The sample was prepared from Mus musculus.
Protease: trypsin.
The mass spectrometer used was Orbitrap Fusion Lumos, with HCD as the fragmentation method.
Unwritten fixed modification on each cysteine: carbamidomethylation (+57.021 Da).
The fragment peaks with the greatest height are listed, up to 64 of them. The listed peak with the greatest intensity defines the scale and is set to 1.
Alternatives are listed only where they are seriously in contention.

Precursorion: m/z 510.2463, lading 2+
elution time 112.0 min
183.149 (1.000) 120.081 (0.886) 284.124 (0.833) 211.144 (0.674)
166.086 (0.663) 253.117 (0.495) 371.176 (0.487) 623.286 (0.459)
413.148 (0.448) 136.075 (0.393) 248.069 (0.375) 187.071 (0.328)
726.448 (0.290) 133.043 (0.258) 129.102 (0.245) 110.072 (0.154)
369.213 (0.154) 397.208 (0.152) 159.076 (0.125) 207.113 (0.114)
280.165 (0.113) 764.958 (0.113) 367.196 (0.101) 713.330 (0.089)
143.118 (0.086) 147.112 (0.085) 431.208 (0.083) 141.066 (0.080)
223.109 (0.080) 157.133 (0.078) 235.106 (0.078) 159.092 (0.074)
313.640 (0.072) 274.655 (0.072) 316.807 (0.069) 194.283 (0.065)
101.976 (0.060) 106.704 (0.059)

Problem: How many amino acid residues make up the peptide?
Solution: Residue count: 9.

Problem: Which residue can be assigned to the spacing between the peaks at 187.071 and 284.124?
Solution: For a gap of 97.053, the match is proline (P), with residue mass 97.053.

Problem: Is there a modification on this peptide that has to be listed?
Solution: No, none to report.

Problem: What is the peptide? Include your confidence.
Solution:
* ADPIPICSF	0.99

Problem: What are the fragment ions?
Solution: 120.081 imm F; 133.043 imm C(cam); 159.076 a_2; 166.086 y_1; 183.149 internal PI-CO; 187.071 b_2; 211.144 internal PI; 235.106 y_2-H2O; 248.069 internal CS; 253.117 y_2; 284.124 b_3; 369.213 a_4; 371.176 internal PIC; 397.208 b_4; 413.148 y_3; 623.286 y_5

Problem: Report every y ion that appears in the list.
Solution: y1, y2, y3 and y5.

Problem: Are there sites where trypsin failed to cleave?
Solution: None.

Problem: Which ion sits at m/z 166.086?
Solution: The identity of the m/z 166.086 peak is y_1: the last residue (F), charge 1+.